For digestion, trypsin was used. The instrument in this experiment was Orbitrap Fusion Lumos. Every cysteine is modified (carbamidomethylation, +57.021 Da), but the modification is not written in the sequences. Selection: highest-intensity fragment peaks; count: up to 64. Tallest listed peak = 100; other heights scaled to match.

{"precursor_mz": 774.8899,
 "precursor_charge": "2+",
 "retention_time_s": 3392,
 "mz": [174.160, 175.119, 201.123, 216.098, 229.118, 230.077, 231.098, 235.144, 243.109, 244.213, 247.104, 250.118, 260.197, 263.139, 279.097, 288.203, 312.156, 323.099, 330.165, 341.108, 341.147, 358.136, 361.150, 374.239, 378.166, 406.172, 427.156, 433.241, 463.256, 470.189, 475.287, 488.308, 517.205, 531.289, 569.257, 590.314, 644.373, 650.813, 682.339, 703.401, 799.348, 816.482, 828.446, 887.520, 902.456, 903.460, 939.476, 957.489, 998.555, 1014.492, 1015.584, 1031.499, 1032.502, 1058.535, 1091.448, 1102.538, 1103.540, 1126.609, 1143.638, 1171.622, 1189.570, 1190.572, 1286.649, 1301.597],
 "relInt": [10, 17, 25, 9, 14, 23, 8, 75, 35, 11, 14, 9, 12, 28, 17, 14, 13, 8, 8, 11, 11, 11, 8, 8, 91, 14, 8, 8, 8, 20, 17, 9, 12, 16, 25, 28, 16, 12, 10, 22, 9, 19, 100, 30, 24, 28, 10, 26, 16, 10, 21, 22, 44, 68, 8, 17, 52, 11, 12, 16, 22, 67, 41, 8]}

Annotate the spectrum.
{"828.45": "y7", "378.17": "b3", "235.14": "a2", "1058.54": "y9", "1286.65": "y11", "263.14": "b2", "957.49": "y8", "569.26": "int PNEEV", "470.19": "int EPNE", "1171.62": "y10", "312.16": "int DIT-H2O", "260.20": "y2", "341.15": "int EPN", "682.34": "int PNEEVI", "939.48": "y8-H2O", "488.31": "y4", "330.17": "int DIT"}

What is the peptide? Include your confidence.
* VYDITEPNEEVIK (0.90)
Probably co-isolated: DNQSAEEELNELR, 2+, precursor 773.85. Ions: y1 175.12, b2 230.08, y2 288.20, b3 358.14, y4 531.29, y5 644.37, y7 902.46, y8 1031.50, y9 1102.54, y10 1189.57